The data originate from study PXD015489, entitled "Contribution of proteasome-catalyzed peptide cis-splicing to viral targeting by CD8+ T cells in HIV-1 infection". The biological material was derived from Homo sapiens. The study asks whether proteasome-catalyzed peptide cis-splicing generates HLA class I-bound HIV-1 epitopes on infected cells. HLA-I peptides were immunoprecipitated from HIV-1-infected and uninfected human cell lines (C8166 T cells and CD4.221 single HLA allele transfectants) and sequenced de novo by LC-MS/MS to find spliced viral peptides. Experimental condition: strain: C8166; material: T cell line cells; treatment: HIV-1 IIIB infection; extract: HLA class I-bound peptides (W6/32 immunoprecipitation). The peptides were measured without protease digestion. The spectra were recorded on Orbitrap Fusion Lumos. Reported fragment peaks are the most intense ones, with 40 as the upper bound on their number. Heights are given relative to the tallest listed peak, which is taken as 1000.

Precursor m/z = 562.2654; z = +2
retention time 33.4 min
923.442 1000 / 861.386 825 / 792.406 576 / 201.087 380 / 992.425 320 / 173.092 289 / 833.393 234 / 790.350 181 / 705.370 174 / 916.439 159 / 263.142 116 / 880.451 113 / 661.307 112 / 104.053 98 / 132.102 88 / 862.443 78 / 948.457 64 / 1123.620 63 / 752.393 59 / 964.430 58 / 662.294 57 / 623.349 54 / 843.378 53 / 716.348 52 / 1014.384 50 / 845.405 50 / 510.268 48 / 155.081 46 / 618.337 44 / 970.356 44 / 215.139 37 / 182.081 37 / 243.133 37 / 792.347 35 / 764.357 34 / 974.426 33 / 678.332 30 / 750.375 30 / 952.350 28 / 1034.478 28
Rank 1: AEMSSRQAML
Probability correct: 99%
Competing matches: none close
Modified residues: none
Protein: ATP-binding cassette sub-family F member 1 (ABCF1, Q8NE71)
Location: 289-298
Neutral mass: 1122.516 Da
Residues whose order the peaks leave open: A1-E2
Peaks accounted for: 923.442 (y_8), 861.386 (b_8), 792.406 (y_7), 201.087 (b_2), 992.425 (b_9), 173.092 (a_2), 833.393 (a_8), 790.350 (b_7), 705.370 (y_6), 263.142 (y_2), 104.053 (immonium M), 132.102 (y_1), 964.430 (a_9), 662.294 (b_6), 843.378 (b_8-H2O), 618.337 (y_5), 1034.478 (y_9-H2O)